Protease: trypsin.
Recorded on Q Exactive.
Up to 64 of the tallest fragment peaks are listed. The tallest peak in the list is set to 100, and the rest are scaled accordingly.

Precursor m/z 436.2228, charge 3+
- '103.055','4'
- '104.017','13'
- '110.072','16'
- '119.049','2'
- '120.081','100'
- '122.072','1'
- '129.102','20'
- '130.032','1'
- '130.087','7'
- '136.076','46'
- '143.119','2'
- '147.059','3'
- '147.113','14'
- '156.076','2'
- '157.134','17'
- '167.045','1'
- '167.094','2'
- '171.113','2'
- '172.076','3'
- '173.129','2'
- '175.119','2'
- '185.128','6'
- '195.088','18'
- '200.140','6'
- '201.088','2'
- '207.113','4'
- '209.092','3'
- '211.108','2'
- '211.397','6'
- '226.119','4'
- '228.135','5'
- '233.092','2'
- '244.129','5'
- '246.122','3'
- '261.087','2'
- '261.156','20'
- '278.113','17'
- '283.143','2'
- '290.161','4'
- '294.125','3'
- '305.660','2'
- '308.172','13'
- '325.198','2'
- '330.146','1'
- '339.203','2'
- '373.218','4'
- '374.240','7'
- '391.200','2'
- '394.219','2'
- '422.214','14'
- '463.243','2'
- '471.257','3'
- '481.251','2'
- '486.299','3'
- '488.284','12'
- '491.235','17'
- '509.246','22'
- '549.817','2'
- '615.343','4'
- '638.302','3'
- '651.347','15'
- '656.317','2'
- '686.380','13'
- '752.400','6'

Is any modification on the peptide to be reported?
No reportable modification.

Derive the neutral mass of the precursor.
The m/z less the proton mass (1.00728), all multiplied by 3, is 1305.647 Da.

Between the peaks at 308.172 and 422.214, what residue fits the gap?
The spacing comes out at 114.042. That corresponds to asparagine (N), residue mass 114.043.

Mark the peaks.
[(147.113, "y1"), (261.156, "y2"), (374.240, "y3"), (488.284, "y4"), (651.347, "y5"), (195.088, "b2"), (308.172, "b3"), (422.214, "b4"), (509.246, "b5"), (656.317, "b6"), (129.102, "y1-H2O"), (130.087, "y1-NH3"), (244.129, "y2-NH3"), (471.257, "y4-NH3"), (391.200, "y6-NH3²⁺"), (290.161, "b3-H2O"), (491.235, "b5-H2O"), (246.122, "b5-H2O²⁺"), (638.302, "b6-H2O"), (167.094, "a2"), (394.219, "a4"), (481.251, "a5"), (143.119, "internal GI-CO"), (171.113, "internal GI"), (200.140, "internal IN-CO"), (228.135, "internal IN"), (278.113, "internal YN"), (110.072, "immonium H"), (120.081, "immonium F"), (136.076, "immonium Y")]

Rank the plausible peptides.
HGINSFYNLNK
Reliability: 0.99

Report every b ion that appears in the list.
b2, b3, b4, b5 and b6.

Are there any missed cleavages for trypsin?
No missed cleavages.

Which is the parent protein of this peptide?
Enolase (eno, P37869), residues 420 to 430.

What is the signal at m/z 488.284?
The m/z 488.284 peak is y4, meaning the last 4 residues (NLNK), charge 1+.